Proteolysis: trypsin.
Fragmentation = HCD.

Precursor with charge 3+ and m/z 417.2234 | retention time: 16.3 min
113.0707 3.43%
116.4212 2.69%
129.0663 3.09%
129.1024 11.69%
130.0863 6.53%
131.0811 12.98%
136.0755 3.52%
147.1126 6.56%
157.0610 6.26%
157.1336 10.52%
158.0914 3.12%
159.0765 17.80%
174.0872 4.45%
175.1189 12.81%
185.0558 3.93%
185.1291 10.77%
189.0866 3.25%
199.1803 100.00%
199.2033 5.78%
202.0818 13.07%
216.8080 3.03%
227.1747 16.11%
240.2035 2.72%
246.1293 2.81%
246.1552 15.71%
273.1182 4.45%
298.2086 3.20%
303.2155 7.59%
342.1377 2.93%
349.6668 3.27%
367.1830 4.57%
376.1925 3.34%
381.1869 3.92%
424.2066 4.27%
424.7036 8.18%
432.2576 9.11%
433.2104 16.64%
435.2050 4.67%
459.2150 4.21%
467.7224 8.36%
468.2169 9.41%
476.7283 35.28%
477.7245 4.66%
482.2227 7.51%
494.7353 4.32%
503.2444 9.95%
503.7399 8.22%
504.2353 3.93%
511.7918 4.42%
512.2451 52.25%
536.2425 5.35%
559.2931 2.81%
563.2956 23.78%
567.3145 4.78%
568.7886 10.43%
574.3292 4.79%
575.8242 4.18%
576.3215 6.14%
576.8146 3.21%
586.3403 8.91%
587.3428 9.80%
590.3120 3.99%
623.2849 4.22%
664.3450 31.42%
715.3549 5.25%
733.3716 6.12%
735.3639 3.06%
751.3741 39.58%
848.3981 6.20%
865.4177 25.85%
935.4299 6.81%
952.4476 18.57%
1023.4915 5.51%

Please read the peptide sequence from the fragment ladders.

Precursor at m/z 417.2234 and 3+, hence neutral mass 1248.648 Da.

Starting from water plus a proton (19.018), the y series reads from the C-terminus:
y1 147.1126: +128.0948 = K
y2 303.2155: +156.1029 = R
y3 432.2576: +129.0421 = E
y4 563.2956: +131.0380 = M
y5 664.3450: +101.0494 = T
y6 751.3741: +87.0291 = S
y7 865.4177: +114.0436 = N
y8 952.4476: +87.0299 = S
y9 1023.4915: +71.0439 = A
Last y ion to MH+: 226.16 = tentatively L/I + L/I

From the N-terminus, the b series, with one proton (1.007) as its origin:
b2 227.1747: +226.1674 = tentatively L/I + L/I
b3 298.2086: +71.0339 = A

From these steps alone: <226.1674>ASNSTMERK.

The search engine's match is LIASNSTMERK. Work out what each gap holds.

226.1674 Da is LI, whose residues add up to 226.168.
Its calculated mass is 1248.650 Da, and the precursor gives 1248.648.

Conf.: very strong, 99%
Ion assignments:
- 129.10: y1-H2O
- 130.09: y1-NH3
- 131.08: int. AS-CO
- 147.11: y1
- 157.13: int. IA-CO
- 159.08: int. AS
- 174.09: int. SN-CO
- 185.13: int. IA
- 189.09: int. ST
- 199.18: a2
- 202.08: int. SN
- 227.17: b2
- 273.12: int. ASN
- 298.21: b3
- 303.22: y2
- 367.18: y6-H2O++
- 376.19: y6++
- 424.21: y7-H2O++
- 424.70: y7-NH3++
- 432.26: y3
- 433.21: y7++
- 467.72: y8-H2O++
- 468.22: y8-NH3++
- 476.73: y8++
- 503.24: y9-H2O++
- 503.74: y9-NH3++
- 512.25: y9++
- 563.30: y4
- 568.79: y10++
- 664.35: y5
- 733.37: y6-H2O
- 751.37: y6
- 848.40: y7-NH3
- 865.42: y7
- 935.43: y8-NH3
- 952.45: y8
- 1023.49: y9